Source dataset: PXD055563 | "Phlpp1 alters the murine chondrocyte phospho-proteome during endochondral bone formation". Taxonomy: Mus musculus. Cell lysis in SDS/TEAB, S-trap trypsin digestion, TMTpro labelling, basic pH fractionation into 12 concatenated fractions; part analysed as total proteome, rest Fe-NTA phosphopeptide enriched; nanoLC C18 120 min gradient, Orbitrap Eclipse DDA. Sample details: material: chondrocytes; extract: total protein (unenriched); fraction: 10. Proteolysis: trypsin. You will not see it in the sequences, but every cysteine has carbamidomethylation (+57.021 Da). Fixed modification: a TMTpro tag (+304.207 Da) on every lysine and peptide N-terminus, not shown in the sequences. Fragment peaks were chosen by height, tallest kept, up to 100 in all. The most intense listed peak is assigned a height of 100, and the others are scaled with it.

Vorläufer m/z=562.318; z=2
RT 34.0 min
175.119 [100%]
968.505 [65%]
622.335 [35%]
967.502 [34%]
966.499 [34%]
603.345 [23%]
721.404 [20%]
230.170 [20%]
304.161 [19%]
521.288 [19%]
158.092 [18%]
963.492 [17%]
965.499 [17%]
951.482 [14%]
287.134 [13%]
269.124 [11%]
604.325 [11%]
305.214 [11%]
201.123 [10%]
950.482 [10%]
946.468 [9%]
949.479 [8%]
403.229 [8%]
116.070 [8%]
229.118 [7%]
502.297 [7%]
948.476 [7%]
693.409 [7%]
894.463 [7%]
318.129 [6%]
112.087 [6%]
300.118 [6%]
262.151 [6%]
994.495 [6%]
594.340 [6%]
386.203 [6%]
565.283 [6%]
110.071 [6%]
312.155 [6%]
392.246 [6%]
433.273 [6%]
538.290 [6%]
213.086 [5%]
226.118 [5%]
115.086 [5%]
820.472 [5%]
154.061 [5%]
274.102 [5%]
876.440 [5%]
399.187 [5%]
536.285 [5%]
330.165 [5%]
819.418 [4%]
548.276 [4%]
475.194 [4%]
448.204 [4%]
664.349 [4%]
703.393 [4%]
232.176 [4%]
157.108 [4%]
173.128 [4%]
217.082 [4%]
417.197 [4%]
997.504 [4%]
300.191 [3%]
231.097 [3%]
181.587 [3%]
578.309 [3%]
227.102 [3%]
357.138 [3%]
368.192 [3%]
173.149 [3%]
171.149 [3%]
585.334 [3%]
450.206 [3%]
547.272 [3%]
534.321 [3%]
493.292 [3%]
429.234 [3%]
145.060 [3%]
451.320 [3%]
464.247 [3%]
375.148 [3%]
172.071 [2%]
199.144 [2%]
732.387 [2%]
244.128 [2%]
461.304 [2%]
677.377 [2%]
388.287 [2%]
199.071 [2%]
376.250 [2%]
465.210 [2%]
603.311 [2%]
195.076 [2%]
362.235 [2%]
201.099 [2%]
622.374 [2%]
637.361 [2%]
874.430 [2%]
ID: SETVVER
Certainty: very strong, 99%
PTMs: only the fixed ones
Formula: C41[13C]7H83N11[15N]2O17
Theoretical neutral mass: 1122.6205 Da
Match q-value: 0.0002
Protein: Plexin-B2 (Plxnb2, B2RXS4)
Location: 1397-1403
Residues whose order the peaks leave open: none
Assigned peaks: y1 175.119, y2 304.161, y3 403.229, y4 502.297, y5 603.345, y6 732.387, b1 392.246, b2 521.288, b3 622.335, b4 721.404, b5 820.472, y1-18 157.108, y1-17 158.092, y2-17 287.134, y3-17 386.203, y5-18 585.334, b3-18 604.325, b4-18 703.393, a2 493.292, a3 594.340, a4 693.409, int(TVV) 300.191, int(ETV-18) 312.155, int(ETV) 330.165, int(ETVV) 429.234, imm R-17 112.087, whole tag 305.214